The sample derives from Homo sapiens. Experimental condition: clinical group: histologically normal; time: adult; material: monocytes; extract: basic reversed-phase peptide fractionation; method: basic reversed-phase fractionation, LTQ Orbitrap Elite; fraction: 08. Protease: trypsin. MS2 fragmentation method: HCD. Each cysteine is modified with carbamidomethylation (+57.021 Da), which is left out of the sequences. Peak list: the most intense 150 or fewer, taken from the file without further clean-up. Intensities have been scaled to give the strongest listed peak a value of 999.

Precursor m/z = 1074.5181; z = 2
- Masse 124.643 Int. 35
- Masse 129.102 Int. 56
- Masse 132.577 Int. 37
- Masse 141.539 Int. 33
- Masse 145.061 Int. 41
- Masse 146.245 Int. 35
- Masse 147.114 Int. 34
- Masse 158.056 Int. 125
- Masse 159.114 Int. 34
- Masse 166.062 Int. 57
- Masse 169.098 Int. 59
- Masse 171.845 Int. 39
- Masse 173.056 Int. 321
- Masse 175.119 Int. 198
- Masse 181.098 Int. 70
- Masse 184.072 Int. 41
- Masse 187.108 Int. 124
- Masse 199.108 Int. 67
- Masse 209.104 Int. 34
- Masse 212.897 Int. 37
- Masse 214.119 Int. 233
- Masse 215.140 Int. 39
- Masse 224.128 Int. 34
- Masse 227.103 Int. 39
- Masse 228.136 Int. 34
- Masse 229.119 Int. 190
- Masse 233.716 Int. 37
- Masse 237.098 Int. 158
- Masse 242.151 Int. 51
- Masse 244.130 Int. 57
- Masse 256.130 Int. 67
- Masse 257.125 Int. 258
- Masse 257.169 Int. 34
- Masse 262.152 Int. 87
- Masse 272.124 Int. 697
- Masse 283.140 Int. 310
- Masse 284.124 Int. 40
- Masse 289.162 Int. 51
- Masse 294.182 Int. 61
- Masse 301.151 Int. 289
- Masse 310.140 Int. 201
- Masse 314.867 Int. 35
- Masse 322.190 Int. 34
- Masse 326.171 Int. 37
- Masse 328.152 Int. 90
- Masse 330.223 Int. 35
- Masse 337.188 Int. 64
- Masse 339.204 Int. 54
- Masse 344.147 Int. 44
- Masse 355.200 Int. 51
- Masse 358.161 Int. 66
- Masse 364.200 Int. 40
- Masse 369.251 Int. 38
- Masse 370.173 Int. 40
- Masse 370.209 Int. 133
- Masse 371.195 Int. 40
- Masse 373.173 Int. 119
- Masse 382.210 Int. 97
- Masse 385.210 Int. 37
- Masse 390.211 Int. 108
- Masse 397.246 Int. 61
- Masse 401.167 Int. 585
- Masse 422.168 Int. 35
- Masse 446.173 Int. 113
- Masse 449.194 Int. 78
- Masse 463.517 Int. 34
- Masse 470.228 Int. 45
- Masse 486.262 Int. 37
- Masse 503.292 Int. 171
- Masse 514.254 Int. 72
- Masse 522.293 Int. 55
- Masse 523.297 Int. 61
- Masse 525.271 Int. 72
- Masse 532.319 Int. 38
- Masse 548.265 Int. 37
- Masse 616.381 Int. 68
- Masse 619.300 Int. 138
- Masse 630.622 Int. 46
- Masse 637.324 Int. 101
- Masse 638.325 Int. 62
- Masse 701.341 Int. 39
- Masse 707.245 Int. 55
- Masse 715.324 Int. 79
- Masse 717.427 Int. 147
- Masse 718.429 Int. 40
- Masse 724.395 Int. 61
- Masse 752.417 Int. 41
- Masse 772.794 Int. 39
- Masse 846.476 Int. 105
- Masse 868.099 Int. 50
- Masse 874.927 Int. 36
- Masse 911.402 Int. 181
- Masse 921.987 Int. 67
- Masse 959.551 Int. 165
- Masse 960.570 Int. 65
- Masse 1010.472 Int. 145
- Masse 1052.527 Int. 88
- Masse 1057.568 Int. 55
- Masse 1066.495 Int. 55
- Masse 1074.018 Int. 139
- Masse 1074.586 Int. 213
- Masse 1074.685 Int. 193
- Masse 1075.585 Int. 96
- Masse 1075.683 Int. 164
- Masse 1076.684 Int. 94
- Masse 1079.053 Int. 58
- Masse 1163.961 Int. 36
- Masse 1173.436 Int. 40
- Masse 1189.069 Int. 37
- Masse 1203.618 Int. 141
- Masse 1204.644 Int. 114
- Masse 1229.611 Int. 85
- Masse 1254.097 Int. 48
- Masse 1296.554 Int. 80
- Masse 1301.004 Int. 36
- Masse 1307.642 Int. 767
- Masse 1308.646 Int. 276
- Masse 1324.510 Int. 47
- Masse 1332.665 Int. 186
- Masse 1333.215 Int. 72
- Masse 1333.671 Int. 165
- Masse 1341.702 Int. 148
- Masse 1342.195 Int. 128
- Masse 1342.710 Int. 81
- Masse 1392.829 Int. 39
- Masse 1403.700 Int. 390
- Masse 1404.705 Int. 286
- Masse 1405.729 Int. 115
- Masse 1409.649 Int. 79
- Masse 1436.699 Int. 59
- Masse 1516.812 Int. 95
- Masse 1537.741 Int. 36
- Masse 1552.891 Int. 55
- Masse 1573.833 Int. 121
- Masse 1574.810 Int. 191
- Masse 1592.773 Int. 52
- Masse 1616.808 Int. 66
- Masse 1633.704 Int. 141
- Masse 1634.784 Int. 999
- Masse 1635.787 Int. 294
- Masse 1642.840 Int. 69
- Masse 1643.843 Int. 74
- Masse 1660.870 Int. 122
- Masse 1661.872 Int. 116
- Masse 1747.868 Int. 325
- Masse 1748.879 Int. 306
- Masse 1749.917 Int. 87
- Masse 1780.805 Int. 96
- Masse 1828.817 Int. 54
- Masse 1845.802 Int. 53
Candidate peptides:
  [Carbamyl]-EVELPTEPSLVYEAVCNR (almost certain)
PTMs: carbamylation on the N-terminus; Molecular formula: C92H146N24O33S; Calculated monoisotopic mass: 2147.0205 Da; Cleavages seen: 13 of 17; From protein: Receptor-interacting serine/threonine-protein kinase 3 (RIPK3, Q9Y572); Neutral mass: 2147.022 Da; Residues the ladder does not order: T6-E7, P8-L10, Y12-E13
Fragment matches: 175.119 (y1) | 289.162 (y2) | 449.194 (y3) | 548.265 (y4) | 619.300 (y5) | 911.402 (y7) | 1010.472 (y8) | 1307.642 (y11) | 1537.741 (y13) | 1634.784 (y14) | 1747.868 (y15) | 173.056 (b1) | 272.124 (b2) | 401.167 (b3) | 514.254 (b4) | 145.061 (a1) | 244.130 (a2) | 373.173 (a3) | 310.140 (PTE-H2O internal) | 328.152 (PTE internal) | 397.246 (PSLV internal) | 1308.646 (y11 M+1) | 1635.787 (y14 M+1) | 1748.879 (y15 M+1)